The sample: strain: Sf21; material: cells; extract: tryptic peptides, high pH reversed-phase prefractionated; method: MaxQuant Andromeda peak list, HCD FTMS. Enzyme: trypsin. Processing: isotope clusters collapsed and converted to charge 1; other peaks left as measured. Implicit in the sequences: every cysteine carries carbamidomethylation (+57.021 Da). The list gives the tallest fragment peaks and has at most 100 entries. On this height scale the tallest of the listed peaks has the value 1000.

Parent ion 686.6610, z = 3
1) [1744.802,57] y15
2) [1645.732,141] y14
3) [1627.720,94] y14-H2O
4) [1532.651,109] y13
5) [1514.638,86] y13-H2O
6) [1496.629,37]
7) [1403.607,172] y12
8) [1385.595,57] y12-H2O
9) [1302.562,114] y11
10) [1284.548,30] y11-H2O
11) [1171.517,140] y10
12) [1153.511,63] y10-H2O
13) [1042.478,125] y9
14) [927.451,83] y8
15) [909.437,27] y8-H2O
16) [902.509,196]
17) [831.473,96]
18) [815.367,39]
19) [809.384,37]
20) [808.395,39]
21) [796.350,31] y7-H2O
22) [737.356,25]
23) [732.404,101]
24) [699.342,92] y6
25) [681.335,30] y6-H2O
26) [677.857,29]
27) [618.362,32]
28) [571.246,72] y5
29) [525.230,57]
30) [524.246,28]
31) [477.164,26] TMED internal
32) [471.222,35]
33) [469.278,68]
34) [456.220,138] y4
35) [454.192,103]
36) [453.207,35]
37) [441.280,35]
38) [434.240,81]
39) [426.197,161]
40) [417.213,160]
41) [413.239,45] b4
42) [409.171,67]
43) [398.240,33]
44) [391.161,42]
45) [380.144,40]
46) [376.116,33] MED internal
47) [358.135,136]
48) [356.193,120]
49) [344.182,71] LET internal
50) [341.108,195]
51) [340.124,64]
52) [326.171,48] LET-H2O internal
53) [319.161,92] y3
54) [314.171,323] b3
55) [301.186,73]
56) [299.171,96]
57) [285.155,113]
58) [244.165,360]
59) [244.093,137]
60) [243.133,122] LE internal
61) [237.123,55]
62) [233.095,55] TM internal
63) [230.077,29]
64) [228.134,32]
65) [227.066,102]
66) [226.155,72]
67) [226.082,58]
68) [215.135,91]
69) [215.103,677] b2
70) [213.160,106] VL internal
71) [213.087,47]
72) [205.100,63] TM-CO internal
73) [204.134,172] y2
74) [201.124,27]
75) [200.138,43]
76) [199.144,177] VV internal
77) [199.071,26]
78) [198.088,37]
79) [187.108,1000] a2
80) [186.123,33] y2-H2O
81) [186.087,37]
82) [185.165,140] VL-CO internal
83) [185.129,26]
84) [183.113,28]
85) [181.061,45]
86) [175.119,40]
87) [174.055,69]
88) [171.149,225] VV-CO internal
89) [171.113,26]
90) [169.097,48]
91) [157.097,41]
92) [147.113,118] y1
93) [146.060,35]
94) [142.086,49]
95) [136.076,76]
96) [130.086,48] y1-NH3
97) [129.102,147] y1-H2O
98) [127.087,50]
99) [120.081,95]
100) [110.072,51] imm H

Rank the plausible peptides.
DVVVLETMEDIDKDHDGK (firm)

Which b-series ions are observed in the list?
b2, b3 and b4.

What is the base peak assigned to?
It is a2 at m/z 187.108: the first 2 residues (DV), charge 1+, minus CO.